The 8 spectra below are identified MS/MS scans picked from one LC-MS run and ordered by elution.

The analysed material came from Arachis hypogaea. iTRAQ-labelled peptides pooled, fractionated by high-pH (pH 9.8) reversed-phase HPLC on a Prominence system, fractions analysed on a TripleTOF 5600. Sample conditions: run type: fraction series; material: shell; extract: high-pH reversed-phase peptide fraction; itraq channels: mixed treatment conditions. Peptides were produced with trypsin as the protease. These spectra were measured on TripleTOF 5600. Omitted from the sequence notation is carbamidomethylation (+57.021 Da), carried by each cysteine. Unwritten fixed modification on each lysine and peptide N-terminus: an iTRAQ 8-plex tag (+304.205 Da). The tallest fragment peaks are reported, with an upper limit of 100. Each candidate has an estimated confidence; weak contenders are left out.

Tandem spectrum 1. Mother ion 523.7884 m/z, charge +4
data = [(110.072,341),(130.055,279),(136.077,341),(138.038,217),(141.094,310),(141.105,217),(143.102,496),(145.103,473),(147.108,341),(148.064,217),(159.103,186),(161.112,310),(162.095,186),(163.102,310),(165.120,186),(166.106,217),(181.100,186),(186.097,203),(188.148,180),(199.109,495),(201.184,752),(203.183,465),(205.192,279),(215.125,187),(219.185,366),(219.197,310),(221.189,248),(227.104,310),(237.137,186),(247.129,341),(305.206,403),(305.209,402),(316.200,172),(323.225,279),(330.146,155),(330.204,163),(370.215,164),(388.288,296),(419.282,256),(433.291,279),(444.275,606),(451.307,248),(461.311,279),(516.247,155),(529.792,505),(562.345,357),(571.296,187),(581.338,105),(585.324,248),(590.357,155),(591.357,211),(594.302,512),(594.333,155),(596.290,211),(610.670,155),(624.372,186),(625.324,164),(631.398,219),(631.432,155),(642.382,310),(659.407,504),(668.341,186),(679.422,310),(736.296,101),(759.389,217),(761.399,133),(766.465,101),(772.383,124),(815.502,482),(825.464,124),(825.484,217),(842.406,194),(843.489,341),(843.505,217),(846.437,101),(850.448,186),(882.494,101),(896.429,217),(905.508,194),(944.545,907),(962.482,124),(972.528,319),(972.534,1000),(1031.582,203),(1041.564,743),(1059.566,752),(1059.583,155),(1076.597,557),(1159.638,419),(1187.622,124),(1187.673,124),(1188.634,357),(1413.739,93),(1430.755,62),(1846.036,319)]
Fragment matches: 247.129 [y2], 679.422 [y3], 905.508 [y5], 625.324 [y8^2], 461.311 [b1], 659.407 [b3], 330.204 [b3^2], 843.505 [b5], 972.534 [b6], 1059.566 [b7], 1187.622 [b8], 1413.739 [b10], 1846.036 [b11], 759.389 [y11-17^2], 642.382 [b3-17], 370.215 [b4-17^2], 825.484 [b5-18], 1041.564 [b7-18], 585.324 [b8-18^2], 815.502 [a5], 944.545 [a6], 305.209 [tag ion]
First choice: RPTPSESQPEKVE
Assignment confidence: 0.99
Mods: only the fixed ones
Cleavages seen: 8 of 12

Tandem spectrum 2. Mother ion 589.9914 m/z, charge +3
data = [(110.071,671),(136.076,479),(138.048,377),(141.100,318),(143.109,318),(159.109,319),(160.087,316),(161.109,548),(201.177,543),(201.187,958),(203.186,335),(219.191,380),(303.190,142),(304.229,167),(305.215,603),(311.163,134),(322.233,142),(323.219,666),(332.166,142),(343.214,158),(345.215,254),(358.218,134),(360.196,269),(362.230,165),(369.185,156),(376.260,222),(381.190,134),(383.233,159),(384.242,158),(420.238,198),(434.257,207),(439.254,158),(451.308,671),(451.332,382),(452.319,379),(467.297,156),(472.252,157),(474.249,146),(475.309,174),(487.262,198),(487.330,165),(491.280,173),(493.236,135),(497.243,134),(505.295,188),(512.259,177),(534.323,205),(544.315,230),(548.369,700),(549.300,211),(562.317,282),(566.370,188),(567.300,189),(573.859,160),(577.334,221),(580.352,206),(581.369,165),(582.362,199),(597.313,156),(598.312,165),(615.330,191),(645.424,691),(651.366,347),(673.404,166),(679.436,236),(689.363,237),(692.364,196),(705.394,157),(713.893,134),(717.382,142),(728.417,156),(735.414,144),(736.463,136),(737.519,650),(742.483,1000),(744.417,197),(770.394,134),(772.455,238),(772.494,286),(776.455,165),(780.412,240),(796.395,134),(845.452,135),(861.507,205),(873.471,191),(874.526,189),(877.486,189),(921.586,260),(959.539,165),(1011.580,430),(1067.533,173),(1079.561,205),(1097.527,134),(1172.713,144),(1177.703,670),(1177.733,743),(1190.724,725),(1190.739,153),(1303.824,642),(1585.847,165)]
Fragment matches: 343.214 [y3], 487.262 [y5], 615.330 [y6], 728.417 [y7], 1079.561 [y10], 345.215 [b3^2], 776.455 [b4], 439.254 [b5^2], 577.334 [b7^2], 597.313 [y6-18], 873.471 [y8-18], 136.076 [Y immonium], 305.215 [tag ion]
First choice: RIDSTYLQGSPAR
Assignment confidence: 0.90
Mods: only the fixed ones
Cleavages seen: 7 of 12

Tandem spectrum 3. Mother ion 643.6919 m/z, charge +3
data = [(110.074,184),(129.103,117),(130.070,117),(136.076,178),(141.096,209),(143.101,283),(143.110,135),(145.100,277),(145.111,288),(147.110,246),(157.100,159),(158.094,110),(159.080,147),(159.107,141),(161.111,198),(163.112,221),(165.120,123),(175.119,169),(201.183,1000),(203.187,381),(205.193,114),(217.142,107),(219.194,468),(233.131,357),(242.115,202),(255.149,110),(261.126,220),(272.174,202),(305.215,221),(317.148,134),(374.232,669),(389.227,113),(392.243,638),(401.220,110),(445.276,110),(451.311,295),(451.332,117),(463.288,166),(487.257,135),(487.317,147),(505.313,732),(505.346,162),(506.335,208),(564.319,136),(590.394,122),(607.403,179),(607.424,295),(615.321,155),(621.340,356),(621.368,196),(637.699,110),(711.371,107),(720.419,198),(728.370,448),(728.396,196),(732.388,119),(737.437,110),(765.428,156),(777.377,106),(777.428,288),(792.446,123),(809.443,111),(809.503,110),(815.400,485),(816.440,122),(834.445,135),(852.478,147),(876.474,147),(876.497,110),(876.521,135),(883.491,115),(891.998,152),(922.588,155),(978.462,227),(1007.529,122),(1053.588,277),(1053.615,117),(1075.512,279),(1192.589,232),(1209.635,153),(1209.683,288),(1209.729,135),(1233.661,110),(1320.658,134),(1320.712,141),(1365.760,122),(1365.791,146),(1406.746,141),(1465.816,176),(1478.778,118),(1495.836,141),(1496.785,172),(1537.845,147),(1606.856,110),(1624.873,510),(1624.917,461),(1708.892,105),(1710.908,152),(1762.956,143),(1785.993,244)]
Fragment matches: 451.311 [y1], 607.424 [y2], 1053.615 [y6], 1209.683 [y8], 1365.791 [y10], 1537.845 [y12], 392.243 [b1], 463.288 [b2], 564.319 [b3], 621.340 [b4], 720.419 [b5], 777.428 [b6], 876.521 [b7], 1007.529 [b8], 1478.778 [b12], 590.394 [y2-17], 792.446 [y4-17], 445.276 [b2-18], 637.699 [prec-18^3]
First choice: SATGVGVMLSDRK
Assignment confidence: 0.90
Mods: only the fixed ones
Cleavages seen: 10 of 12

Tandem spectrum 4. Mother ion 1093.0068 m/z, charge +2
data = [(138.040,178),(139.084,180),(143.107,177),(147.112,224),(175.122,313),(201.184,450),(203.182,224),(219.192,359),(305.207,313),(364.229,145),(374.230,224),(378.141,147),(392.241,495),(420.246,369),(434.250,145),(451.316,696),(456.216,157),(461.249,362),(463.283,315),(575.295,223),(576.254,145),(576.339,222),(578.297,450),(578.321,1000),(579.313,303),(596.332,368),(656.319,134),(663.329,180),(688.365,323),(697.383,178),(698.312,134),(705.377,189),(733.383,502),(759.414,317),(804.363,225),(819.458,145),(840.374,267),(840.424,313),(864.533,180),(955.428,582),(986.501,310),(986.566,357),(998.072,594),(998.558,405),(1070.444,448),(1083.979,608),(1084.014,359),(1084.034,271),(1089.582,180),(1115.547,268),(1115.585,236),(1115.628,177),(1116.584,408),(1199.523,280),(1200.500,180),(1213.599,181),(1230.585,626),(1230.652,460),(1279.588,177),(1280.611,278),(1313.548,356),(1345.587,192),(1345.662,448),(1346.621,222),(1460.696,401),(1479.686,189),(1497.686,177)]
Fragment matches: 175.122 [y1], 461.249 [y4], 575.295 [y5], 688.365 [y6], 759.414 [y7], 1115.585 [y11], 1230.585 [y12], 804.363 [y15^2], 392.241 [b1], 463.283 [b2], 578.297 [b3], 955.428 [b6], 1070.444 [b7], 1199.523 [b8], 1313.548 [b10], 1497.686 [b12], 1213.599 [y12-17], 1084.014 [prec-18^2]
First choice: SADFDDDEGGLALNAQSR
Assignment confidence: 0.99
Mods: only the fixed ones
Cleavages seen: 12 of 17

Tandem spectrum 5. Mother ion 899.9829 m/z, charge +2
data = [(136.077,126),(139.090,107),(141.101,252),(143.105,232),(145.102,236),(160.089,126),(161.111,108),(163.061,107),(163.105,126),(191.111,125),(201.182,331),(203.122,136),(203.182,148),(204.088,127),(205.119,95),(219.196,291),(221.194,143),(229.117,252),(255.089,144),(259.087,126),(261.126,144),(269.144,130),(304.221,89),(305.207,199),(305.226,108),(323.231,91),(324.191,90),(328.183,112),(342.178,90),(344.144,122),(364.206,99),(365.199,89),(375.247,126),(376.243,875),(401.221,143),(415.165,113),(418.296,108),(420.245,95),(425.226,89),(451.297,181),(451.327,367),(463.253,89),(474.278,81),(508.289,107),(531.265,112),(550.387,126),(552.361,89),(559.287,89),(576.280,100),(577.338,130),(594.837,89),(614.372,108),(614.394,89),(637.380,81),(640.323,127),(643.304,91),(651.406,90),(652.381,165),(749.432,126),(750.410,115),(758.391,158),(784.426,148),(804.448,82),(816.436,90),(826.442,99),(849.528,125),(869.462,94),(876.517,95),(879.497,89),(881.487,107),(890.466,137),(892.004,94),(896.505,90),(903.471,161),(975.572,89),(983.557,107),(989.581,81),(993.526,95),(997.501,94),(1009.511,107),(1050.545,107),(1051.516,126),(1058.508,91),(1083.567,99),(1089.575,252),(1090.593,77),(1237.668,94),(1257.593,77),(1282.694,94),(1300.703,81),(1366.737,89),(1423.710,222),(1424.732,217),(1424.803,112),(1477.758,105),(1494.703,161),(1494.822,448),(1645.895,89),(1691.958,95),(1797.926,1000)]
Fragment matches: 614.372 [y2], 816.436 [y4], 903.471 [y5], 1050.545 [y6], 1423.710 [y9], 376.243 [b1], 749.432 [b4], 896.505 [b5], 983.557 [b6], 136.077 [Y immonium]
First choice: APYIFSSDYK
Assignment confidence: 0.90
Mods: only the fixed ones
Cleavages seen: 5 of 9

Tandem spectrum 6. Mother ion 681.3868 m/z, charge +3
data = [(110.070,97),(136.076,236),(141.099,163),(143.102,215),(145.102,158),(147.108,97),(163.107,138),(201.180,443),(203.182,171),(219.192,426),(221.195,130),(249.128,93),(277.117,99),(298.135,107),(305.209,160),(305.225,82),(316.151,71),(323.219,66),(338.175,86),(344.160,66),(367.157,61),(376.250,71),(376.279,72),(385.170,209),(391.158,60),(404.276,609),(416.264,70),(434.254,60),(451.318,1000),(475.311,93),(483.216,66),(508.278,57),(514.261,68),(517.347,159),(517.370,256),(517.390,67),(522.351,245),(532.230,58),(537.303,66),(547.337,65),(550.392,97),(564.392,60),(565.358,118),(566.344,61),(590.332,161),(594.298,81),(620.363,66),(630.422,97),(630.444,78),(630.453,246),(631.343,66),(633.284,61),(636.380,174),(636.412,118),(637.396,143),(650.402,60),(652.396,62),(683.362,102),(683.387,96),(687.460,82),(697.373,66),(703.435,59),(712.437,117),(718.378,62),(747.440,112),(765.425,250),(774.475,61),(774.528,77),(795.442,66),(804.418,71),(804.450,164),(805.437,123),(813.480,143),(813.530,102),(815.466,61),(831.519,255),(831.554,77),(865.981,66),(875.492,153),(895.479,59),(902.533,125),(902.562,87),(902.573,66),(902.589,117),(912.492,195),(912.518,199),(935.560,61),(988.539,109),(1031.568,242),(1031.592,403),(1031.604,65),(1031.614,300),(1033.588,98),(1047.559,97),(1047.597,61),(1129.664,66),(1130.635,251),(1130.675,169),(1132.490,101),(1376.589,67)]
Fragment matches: 451.318 [y1], 522.351 [y2], 912.518 [y5], 404.276 [b1], 517.370 [b2], 630.453 [b3], 687.460 [b4], 831.519 [b6], 902.562 [b7], 1031.604 [b8], 1130.675 [b9], 747.440 [y4-18], 895.479 [y5-17], 376.279 [a1], 391.158 [int(FEN)]
First choice: VLLGSGAEVFENAK
Assignment confidence: 0.99
Mods: only the fixed ones
Cleavages seen: 10 of 13

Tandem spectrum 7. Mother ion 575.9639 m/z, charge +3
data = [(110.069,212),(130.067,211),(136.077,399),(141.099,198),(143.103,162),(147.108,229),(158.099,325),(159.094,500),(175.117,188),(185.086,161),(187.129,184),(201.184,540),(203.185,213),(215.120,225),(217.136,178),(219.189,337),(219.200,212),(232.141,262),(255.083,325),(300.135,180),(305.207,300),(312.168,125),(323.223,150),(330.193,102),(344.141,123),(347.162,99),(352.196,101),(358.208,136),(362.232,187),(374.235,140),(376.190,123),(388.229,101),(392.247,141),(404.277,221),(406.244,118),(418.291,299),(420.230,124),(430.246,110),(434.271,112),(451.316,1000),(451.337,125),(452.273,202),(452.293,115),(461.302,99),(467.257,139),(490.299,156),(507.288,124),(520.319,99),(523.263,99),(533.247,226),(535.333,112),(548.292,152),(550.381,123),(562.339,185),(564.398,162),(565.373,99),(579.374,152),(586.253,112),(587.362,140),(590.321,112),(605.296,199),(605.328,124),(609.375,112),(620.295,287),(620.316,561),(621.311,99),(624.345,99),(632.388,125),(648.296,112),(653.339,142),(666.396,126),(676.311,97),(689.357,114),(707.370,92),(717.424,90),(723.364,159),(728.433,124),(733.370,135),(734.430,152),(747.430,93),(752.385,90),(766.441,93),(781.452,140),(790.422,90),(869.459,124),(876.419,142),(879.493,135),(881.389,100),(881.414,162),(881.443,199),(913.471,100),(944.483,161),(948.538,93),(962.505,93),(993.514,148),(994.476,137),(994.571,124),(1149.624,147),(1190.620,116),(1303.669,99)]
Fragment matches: 175.117 [y1], 232.141 [y2], 376.190 [y4], 523.263 [y5], 620.316 [y6], 362.232 [b1], 490.299 [b2], 993.514 [b6]
First choice: GQNFELIPFGSGR
Assignment confidence: 0.90
Mods: only the fixed ones
Cleavages seen: 8 of 12

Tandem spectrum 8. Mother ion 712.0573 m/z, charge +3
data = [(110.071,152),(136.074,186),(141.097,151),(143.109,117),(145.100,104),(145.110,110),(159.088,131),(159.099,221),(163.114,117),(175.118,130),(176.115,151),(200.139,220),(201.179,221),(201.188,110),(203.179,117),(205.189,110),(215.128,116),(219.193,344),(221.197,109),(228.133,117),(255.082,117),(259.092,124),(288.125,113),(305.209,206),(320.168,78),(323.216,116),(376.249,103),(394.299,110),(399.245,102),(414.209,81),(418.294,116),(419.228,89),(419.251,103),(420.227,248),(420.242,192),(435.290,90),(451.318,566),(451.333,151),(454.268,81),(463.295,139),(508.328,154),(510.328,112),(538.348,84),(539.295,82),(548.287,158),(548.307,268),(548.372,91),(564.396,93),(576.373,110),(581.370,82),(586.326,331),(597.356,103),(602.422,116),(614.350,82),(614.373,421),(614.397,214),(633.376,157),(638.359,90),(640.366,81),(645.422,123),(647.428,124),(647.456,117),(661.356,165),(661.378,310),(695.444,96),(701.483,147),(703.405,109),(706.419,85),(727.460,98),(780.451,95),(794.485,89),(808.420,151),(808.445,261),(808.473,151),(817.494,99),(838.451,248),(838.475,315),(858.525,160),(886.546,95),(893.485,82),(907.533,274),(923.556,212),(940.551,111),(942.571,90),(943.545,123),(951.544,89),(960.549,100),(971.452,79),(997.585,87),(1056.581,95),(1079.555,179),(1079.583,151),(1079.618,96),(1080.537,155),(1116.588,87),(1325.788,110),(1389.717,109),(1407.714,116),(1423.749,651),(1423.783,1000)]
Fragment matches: 451.318 [y1], 614.373 [y2], 727.460 [y3], 942.571 [y5], 614.350 [y8^2], 420.242 [b1], 548.307 [b2], 661.378 [b3], 808.445 [b4], 907.533 [b5], 1079.555 [b7], 597.356 [y2-17], 1389.717 [b10-18], 633.376 [a3], 780.451 [a4], 136.074 [Y immonium]
First choice: DQIFVGDINTLYK
Assignment confidence: 0.90
Mods: only the fixed ones
Cleavages seen: 10 of 12